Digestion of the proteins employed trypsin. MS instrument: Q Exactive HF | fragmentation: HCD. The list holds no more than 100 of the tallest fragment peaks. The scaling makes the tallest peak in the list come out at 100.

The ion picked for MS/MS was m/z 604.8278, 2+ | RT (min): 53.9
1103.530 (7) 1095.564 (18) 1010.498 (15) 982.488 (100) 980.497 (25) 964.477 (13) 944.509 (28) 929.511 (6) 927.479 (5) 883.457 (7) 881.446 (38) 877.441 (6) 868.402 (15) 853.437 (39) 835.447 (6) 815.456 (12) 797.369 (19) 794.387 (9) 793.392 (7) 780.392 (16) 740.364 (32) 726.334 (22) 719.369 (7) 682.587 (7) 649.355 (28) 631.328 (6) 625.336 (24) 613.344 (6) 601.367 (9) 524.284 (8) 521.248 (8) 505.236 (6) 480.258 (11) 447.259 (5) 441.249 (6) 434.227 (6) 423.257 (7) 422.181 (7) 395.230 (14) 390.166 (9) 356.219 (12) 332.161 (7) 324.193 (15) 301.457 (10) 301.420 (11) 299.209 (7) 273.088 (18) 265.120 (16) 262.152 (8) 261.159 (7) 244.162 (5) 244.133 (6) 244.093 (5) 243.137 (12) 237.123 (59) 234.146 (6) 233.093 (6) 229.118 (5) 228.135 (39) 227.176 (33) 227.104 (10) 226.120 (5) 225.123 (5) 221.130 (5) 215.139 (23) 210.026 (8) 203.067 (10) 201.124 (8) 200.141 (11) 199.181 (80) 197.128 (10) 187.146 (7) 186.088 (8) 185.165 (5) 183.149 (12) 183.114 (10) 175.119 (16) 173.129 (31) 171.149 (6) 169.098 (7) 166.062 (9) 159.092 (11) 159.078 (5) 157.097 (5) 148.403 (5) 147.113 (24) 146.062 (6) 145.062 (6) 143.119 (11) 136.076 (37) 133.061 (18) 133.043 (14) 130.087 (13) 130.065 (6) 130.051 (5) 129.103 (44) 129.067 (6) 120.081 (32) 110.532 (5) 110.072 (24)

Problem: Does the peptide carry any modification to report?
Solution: None to report.

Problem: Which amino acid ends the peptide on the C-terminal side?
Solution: Arginine (R).

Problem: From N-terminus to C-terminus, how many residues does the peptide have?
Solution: 10 residues in total.

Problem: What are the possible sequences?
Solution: IIELDTYVSR
Probability: 0.99

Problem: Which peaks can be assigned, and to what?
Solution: y1 (175.119) | y2 (262.152) | y4 (524.284) | y5 (625.336) | y6 (740.364) | y7 (853.437) | y8 (982.488) | y9 (1095.564) | b2 (227.176) | b3 (356.219) | y8-H2O (964.477) | a2 (199.181) | immonium Y (136.076)